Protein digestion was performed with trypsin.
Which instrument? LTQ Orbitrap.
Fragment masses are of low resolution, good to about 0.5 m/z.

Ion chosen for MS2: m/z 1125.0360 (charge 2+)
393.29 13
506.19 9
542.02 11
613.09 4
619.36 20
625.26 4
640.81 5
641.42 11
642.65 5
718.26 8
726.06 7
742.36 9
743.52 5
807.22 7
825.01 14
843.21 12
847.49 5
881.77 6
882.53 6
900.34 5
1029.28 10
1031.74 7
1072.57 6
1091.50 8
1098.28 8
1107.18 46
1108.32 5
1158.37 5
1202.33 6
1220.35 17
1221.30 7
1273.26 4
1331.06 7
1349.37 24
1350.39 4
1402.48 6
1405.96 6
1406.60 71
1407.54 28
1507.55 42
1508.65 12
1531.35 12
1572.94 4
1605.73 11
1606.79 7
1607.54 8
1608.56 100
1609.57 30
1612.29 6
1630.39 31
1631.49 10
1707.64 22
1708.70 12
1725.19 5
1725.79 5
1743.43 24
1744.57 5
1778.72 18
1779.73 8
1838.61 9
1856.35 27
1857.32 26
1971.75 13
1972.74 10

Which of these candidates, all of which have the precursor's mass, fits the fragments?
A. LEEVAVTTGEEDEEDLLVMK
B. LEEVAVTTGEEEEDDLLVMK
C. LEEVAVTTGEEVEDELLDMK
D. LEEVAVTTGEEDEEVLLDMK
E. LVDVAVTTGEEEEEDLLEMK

Option D: LEEVAVTTGEEDEEVLLDMK. For the b and y ions, the match counts are 21 for A, 18 for B, 22 for C, 27 for D and 2 for E.

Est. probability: 99%
Annotated peaks: 393.29: y3; 506.19: y4; 619.36: y5; 718.26: y6; 847.49: y7; 1091.50: y9; 1220.35: y10; 1349.37: y11; 1406.60: y12; 1507.55: y13; 1608.56: y14; 1707.64: y15; 1778.72: y16; 542.02: b5; 641.42: b6; 742.36: b7; 843.21: b8; 900.34: b9; 1029.28: b10; 1158.37: b11; 1273.26: b12; 1402.48: b13; 1531.35: b14; 1630.39: b15; 1743.43: b16; 1971.75: b18; 1202.33: y10-H2O; 1725.79: b16-H2O; 1838.61: b17-H2O; 613.09: a6; 743.52: b7+i; 1221.30: y10+i; 1350.39: y11+i; 1407.54: y12+i; 1508.65: y13+i; 1609.57: y14+i; 1631.49: b15+i; 1708.70: y15+i; 1744.57: b16+i; 1779.73: y16+i; 1972.74: b18+i